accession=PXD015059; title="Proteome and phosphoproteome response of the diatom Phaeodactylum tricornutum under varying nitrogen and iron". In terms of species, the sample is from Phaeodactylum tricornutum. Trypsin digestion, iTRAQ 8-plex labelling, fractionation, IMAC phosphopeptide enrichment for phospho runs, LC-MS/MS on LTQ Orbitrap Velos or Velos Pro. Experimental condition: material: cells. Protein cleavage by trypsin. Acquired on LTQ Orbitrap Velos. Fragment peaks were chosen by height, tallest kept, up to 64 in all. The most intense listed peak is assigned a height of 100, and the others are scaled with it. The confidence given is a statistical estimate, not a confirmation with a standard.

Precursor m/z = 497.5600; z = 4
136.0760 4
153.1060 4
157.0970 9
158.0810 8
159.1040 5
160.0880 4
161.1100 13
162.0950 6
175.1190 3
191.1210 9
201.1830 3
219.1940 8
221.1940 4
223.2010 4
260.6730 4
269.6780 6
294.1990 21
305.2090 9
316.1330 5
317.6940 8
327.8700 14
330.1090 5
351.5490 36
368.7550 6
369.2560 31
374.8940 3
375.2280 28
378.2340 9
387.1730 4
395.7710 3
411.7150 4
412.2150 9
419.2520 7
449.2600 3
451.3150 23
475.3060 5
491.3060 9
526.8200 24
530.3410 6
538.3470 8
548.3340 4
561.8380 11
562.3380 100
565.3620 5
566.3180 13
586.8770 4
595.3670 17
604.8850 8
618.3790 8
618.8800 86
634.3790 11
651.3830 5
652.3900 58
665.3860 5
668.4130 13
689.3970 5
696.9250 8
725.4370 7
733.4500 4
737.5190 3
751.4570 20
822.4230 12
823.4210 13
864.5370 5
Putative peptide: (itraq8)-K(itraq8)PM(ox)AAIVGGSK(itraq8)
ID confidence: 0.99
Modifications: an iTRAQ 8-plex tag on the N-terminus, an iTRAQ 8-plex tag on K1, oxidation on M3 and an iTRAQ 8-plex tag on K11
Elemental formula: C67[13C]21H155N22[15N]3O23S
Monoisotopic mass: 1986.2064 Da
Precursor error: +2.3 ppm
Intensity explained: 58%
Backbone bonds with an ion: 9 of 10
Organism: Phaeodactylum tricornutum
Neutral mass: 1986.211 Da
Peak assignments: {"internal VG": 157.0970, "y2-H2O++": 260.6730, "y2++": 269.6780, "whole tag": 305.2090, "internal PM(ox)A": 316.1330, "y4-H2O++": 317.6940, "b1++": 369.2560, "y1": 451.3150, "b3++": 491.3060, "b4++": 526.8200, "y2": 538.3470, "b5++": 562.3380, "y3": 595.3670, "b6++": 618.8800, "y4-H2O": 634.3790, "y4": 652.3900, "b7++": 668.4130, "b8++": 696.9250, "b9++": 725.4370, "y5-H2O": 733.4500, "y5": 751.4570, "y6": 864.5370}